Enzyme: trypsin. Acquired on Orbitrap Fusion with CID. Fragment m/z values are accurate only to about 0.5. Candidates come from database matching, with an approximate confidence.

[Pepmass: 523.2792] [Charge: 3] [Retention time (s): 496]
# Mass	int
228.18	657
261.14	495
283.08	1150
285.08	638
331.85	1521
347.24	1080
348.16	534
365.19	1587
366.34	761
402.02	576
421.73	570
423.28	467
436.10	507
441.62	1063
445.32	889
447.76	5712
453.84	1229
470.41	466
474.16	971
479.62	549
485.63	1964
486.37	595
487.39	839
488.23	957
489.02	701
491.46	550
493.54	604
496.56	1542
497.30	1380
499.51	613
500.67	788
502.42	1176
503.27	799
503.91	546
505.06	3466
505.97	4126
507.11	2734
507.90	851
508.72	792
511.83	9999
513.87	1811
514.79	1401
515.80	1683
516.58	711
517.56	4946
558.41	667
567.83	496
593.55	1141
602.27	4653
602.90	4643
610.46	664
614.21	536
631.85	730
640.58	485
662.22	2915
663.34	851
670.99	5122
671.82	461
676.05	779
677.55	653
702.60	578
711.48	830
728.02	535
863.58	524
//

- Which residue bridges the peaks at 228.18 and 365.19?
  The gap amounts to 137.01; the matching residue is histidine (H) at residue mass 137.06.

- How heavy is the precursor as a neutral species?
  Multiplying (m/z − 1.00728) by 3 gives a neutral mass of 1566.816 Da.

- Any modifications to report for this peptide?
  No reportable modification.

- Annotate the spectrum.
  y6(2+)	331.85
y9 +GGS	863.58
y10(2+) +K	496.56
y12(2+) +PD	602.27
y13(2+) +H	670.99
y13(3+)	447.76
y14(2+) +N	728.02
b2 +LN	228.18
b3 +H	365.19
b9(2+)	453.84
b10(2+) +P	502.42
b13(2+) +YIA	676.05
b14(2+) +A	711.48
y10-18(2+)	487.39
y12-18(2+)	593.55
b3-18	347.24
precursor-18(3+)	517.56

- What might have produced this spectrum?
  LNHPDKGGSPYIAAK
ID confidence: 0.99
Competing matches: none close

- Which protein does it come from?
  Mitochondrial import inner membrane translocase subunit TIM14 (DNAJC19, Q96DA6), residues 88 to 102.

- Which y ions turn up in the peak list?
  y6, y9, y10, y12, y13 and y14.

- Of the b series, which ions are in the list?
  b2, b3, b9, b10, b13 and b14.